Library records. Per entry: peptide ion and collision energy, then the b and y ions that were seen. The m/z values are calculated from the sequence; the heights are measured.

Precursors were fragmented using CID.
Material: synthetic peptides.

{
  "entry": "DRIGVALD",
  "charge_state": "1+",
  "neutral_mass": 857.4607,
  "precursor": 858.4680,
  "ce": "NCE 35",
  "ions": {"385.219": [10, "b(3)+"],"541.309": [10, "b(5)+"],"587.340": [10, "y(6)+"],"612.346": [60, "b(6)+"],"725.430": [270, "b(7)+"],"743.441": [1000, "y(7)+"]}
}

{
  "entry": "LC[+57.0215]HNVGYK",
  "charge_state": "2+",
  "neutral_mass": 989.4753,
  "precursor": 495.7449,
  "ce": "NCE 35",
  "ions": {"147.113": [10, "y(1)+"],"274.122": [190, "b(2)+"],"310.176": [30, "y(2)+"],"359.188": [330, "y(6)++"],"367.198": [100, "y(3)+"],"411.181": [60, "b(3)+"],"439.203": [510, "y(7)++"],"466.266": [60, "y(4)+"],"525.224": [30, "b(4)+"],"580.309": [170, "y(5)+"],"624.292": [70, "b(5)+"],"681.314": [40, "b(6)+"],"717.368": [1000, "y(6)+"],"844.377": [100, "b(7)+"],"877.398": [50, "y(7)+"]}
}

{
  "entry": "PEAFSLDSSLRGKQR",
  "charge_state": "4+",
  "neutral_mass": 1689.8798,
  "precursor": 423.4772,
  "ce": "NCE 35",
  "ions": {"298.140": [115, "b(3)+"],"311.186": [423, "y(8)+++"],"349.528": [654, "y(9)+++"],"379.243": [154, "y(6)++"],"387.223": [308, "y(10)+++"],"445.208": [154, "b(4)+"],"466.275": [1000, "y(8)++"],"488.935": [115, "y(13)+++"],"506.263": [38, "b(14)+++"],"532.240": [769, "b(5)+"],"580.331": [231, "y(10)++"],"623.847": [77, "y(11)++"],"645.324": [115, "b(6)+"],"760.351": [77, "b(7)+"]}
}

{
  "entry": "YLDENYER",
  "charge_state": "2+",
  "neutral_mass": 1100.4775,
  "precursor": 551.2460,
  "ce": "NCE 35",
  "ions": {"175.119": [20, "y(1)+"],"277.155": [230, "b(2)+"],"304.162": [50, "y(2)+"],"392.182": [70, "b(3)+"],"413.172": [30, "y(6)++"],"467.225": [60, "y(3)+"],"469.714": [20, "y(7)++"],"521.224": [50, "b(4)+"],"581.268": [90, "y(4)+"],"635.267": [20, "b(5)+"],"710.310": [110, "y(5)+"],"798.330": [10, "b(6)+"],"825.337": [1000, "y(6)+"],"927.373": [10, "b(7)+"],"938.421": [50, "y(7)+"]}
}

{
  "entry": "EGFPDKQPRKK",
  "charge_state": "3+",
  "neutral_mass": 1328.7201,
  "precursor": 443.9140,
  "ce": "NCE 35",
  "ions": {"392.761": [1000, "y(6)++"],"498.801": [765, "y(8)++"],"528.362": [235, "y(4)+"],"546.219": [118, "b(5)+"],"572.335": [118, "y(9)++"],"592.315": [588, "b(10)++"],"600.846": [177, "y(10)++"]}
}

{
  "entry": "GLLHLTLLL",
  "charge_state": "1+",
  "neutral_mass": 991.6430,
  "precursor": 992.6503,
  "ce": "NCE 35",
  "ions": {"421.256": [10, "b(4)+"],"534.340": [100, "b(5)+"],"635.388": [120, "b(6)+"],"709.461": [40, "y(6)+"],"748.472": [450, "b(7)+"],"822.545": [20, "y(7)+"],"861.556": [1000, "b(8)+"]}
}

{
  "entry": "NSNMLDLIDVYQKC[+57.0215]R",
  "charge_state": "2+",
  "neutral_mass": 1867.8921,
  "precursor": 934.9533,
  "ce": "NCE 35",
  "ions": {"316.125": [50, "b(3)+"],"335.150": [60, "y(2)+"],"447.166": [120, "b(4)+"],"463.245": [110, "y(3)+"],"484.735": [20, "y(7)++"],"560.250": [70, "b(5)+"],"591.303": [190, "y(4)+"],"597.819": [30, "y(9)++"],"655.332": [30, "y(10)++"],"675.277": [150, "b(6)+"],"711.874": [80, "y(11)++"],"754.366": [530, "y(5)+"],"777.394": [110, "y(12)++"],"788.361": [150, "b(7)+"],"834.416": [200, "y(13)++"],"847.897": [30, "b(14)++"],"853.435": [690, "y(6)+"],"877.932": [140, "y(14)++"],"901.445": [160, "b(8)+"],"968.462": [1000, "y(7)+"],"1016.472": [120, "b(9)+"],"1081.546": [480, "y(8)+"],"1115.540": [80, "b(10)+"],"1194.630": [580, "y(9)+"],"1278.604": [40, "b(11)+"],"1309.657": [560, "y(10)+"],"1406.662": [20, "b(12)+"],"1422.741": [220, "y(11)+"],"1534.757": [10, "b(13)+"],"1553.781": [30, "y(12)+"],"1694.788": [20, "b(14)+"]}
}

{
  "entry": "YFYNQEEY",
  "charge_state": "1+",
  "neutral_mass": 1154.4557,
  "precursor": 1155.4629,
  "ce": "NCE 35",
  "ions": {"440.166": [22, "y(3)+"],"474.202": [33, "b(3)+"],"568.225": [43, "y(4)+"],"588.245": [65, "b(4)+"],"682.268": [261, "y(5)+"],"716.304": [326, "b(5)+"],"845.331": [761, "y(6)+"],"974.389": [1000, "b(7)+"],"992.400": [33, "y(7)+"]}
}

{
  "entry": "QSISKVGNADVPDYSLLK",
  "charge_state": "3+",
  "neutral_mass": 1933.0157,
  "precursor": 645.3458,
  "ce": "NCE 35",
  "ions": {"216.098": [10, "b(2)+"],"260.197": [20, "y(2)+"],"312.192": [20, "y(5)++"],"329.182": [10, "b(3)+"],"418.232": [670, "y(7)++"],"443.243": [20, "b(9)++"],"460.313": [20, "y(4)+"],"467.766": [70, "y(8)++"],"500.757": [20, "b(10)++"],"525.279": [20, "y(9)++"],"544.309": [20, "b(5)+"],"550.291": [50, "b(11)++"],"560.798": [10, "y(10)++"],"598.817": [10, "b(12)++"],"617.819": [30, "y(11)++"],"623.376": [170, "y(5)+"],"695.864": [10, "y(13)++"],"700.399": [20, "b(7)+"],"738.403": [50, "y(6)+"],"759.912": [10, "y(14)++"],"781.378": [10, "b(15)++"],"803.428": [130, "y(15)++"],"835.456": [1000, "y(7)+"],"837.920": [120, "b(16)++"],"859.970": [200, "y(16)++"],"885.479": [50, "b(9)+"],"894.462": [30, "b(17)++"],"903.486": [30, "y(17)++"],"934.524": [130, "y(8)+"],"1049.551": [70, "y(9)+"],"1099.574": [30, "b(11)+"],"1120.589": [10, "y(10)+"]}
}